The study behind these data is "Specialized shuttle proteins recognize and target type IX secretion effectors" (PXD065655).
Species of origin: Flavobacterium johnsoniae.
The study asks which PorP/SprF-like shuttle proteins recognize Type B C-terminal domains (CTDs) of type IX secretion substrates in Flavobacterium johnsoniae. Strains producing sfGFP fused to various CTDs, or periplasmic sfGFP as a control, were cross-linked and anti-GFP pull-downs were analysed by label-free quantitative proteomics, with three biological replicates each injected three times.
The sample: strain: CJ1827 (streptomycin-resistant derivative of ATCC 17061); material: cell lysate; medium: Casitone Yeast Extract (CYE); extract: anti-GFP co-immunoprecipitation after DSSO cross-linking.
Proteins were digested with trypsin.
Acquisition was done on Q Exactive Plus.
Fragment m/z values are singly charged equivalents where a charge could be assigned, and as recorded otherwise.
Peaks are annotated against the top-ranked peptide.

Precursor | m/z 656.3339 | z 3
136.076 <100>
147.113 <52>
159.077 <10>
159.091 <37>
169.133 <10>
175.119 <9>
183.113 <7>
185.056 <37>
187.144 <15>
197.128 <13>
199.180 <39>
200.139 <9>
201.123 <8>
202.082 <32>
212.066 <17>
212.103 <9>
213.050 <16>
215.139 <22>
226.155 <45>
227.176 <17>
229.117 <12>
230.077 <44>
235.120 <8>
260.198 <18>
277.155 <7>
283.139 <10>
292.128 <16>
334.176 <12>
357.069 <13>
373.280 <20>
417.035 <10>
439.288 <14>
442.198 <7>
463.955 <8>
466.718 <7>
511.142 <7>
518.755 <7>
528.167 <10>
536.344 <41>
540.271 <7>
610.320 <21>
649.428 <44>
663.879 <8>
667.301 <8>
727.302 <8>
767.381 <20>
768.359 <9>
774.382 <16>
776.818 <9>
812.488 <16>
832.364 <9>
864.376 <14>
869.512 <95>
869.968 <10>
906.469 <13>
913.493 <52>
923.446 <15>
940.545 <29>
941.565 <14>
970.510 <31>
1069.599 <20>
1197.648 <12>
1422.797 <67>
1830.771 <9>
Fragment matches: {"147.113": "y1", "260.198": "y2", "373.280": "y3", "187.144": "y3^2", "536.344": "y4", "649.428": "y5", "812.488": "y6", "869.512": "y7", "940.545": "y8", "1069.599": "y9", "1197.648": "y10", "1422.797": "y12", "230.077": "b2", "212.066": "b2-H2O", "213.050": "b2-NH3", "528.167": "b5-NH3", "202.082": "a2", "199.180": "internal-LI-CO", "212.103": "internal-NP", "226.155": "internal-PK", "227.176": "internal-LI", "277.155": "internal-YL", "292.128": "internal-AGY", "334.176": "internal-GYL", "136.076": "immonium Y"}
Proposed peptide: DNNSNPKQEAGYLYLIK, 0.99
Elemental formula: C87H135N23O29 | Share of listed intensity explained: 60% | Cleavages seen: 12 of 16 | Organism: Flavobacterium johnsoniae | Observed mass: 1965.980 Da | Residues the ladder does not order: D1-N2, N3-N5, P6-K7